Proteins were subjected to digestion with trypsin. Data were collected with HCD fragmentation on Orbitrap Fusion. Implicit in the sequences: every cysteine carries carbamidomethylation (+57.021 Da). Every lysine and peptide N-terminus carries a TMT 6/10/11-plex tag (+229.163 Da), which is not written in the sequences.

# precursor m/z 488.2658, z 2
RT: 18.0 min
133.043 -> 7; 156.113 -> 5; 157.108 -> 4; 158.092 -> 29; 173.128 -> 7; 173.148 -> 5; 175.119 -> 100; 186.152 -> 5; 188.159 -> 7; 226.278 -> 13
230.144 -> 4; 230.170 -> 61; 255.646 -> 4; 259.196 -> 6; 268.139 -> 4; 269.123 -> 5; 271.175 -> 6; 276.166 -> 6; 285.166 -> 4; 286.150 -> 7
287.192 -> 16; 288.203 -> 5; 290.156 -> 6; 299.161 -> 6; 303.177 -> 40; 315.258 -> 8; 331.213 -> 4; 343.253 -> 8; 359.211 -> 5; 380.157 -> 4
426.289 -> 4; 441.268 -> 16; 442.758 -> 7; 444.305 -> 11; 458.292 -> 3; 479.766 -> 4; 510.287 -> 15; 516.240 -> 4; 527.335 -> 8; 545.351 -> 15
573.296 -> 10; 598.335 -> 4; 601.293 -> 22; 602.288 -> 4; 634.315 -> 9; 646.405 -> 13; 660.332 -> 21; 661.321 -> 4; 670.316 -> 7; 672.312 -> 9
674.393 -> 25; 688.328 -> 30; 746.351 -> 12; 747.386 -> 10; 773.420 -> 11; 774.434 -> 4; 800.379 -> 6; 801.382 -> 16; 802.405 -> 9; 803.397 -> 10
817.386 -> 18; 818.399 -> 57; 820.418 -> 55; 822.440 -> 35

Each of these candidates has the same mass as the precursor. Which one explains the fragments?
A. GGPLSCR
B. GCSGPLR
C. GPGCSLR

C: GPGCSLR.

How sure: 0.95
Interpreted peaks: 133.04: imm(C(cam)), 157.11: y1-18, 158.09: y1-17, 175.12: y1, 230.17: whole tag, 259.20: a1, 268.14: y4^2+, 271.18: y2-17, 287.19: b1, 288.20: y2, 441.27: b3, 601.29: b4, 660.33: a5, 670.32: b5-18, 672.31: y6-17, 688.33: b5